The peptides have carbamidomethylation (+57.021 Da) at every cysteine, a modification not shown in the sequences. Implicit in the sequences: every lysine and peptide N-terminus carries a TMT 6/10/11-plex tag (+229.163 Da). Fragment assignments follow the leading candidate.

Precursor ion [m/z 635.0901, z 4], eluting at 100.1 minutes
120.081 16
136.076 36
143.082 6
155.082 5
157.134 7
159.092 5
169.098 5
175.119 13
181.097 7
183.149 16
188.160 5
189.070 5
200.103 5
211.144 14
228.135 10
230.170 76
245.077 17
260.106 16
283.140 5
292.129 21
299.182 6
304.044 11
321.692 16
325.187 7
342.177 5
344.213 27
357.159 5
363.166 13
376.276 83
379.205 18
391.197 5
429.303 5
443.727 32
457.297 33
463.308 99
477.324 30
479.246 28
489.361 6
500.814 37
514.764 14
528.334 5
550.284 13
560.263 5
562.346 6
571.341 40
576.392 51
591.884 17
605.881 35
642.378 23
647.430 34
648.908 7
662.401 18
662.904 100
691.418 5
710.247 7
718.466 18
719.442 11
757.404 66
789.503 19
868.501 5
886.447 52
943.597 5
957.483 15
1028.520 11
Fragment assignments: y1 +K at 376.276 | y2 +S at 463.308 | y3 +L at 576.392 | y4 +A at 647.430 | y5 +A at 718.466 | y6 +A at 789.503 | b1 +N at 344.213 | b2 +I at 457.297 | b3 +N at 571.341 | b4 +A at 642.378 | b5 +D at 757.404 | b6 +E at 886.447 | b7 +A at 957.483 | b8 +A at 1028.520 | a2 at 429.303 | int AA at 143.082 | int MG at 189.070 | int QA at 200.103 | int IN at 228.135 | int DE at 245.077 | int AMG at 260.106 | int YQ at 292.129 | int QAAA at 342.177 | int YQA at 363.166 | int VYQ at 391.197 | imm. Y at 136.076 | whole tag at 230.170
Candidate sequences:
#1 NINADEAAAMGAVYQAAALSK (99%)
Chemical formula: C104[13C]8H183N27[15N]2O35S; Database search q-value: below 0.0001; Source protein: Hypoxia up-regulated protein 1 (Hyou1, Q9JKR6); Species: Mus musculus; Order not shown by the fragments: A9-Q15

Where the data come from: Organism of origin: Mus musculus. Liver lysed in urea/CHAPS buffer, desalted, TMT-10-plex labelled; nano-UPLC (C18, 150 min gradient) on Q Exactive HF; search against mouse UniProt in ProteomeDiscoverer 2.2. Sample details: material: liver. Protein digestion was performed with trypsin. The measurements were made on Q Exactive HF.